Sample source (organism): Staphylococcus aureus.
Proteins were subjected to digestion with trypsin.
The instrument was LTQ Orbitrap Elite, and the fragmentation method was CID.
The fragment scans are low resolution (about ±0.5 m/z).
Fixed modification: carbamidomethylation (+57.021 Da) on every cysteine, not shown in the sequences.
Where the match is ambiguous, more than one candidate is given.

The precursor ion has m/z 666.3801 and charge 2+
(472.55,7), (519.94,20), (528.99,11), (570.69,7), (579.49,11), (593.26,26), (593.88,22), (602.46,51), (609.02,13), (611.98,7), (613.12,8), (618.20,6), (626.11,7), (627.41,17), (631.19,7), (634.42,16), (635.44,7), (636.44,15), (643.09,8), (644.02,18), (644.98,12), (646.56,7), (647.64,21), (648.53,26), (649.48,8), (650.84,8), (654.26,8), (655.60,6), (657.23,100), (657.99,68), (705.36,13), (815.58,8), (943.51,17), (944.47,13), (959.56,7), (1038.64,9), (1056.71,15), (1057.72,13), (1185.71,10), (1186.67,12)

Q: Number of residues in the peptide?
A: The peptide has 11 residues.

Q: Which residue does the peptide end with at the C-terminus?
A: Lysine (K).

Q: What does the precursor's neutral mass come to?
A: The calculation (m/z − 1.00728) × 2 returns 1330.746 Da.

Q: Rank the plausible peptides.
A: {"ILERDTSKLEK": "99%"}

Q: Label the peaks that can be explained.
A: 528.99 is b_9++, 627.41 is b_5, 657.23 is precursor-H2O++, 705.36 is y_6, 815.58 is b_7, 943.51 is b_8, 959.56 is y_8-NH3, 1038.64 is b_9-H2O, 1056.71 is b_9, 1185.71 is b_10

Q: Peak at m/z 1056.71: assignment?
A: m/z 1056.71 is identified as b_9, representing the first 9 residues (ILERDTSKL), charge 1+.